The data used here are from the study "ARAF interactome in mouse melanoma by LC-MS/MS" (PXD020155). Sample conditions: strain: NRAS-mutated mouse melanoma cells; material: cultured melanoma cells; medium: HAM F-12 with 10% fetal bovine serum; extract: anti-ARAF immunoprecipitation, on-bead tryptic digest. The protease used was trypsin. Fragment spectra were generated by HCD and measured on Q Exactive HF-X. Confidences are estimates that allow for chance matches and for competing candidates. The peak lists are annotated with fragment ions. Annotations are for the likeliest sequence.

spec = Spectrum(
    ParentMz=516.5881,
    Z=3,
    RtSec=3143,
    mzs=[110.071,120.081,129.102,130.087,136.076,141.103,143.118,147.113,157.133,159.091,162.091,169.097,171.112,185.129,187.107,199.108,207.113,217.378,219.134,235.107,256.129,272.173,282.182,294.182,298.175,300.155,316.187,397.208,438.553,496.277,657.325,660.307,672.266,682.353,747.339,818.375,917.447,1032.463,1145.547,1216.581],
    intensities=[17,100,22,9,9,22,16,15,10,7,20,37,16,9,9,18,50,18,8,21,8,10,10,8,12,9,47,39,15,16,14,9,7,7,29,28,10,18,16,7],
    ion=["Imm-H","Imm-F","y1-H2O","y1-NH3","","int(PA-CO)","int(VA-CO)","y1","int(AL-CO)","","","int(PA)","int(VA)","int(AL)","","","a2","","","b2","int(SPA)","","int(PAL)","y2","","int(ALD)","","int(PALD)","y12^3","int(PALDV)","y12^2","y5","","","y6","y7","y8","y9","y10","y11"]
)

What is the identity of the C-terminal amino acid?
Residue: lysine (K).

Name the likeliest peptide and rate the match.
#1 FSPALDVASDNHFK (0.99)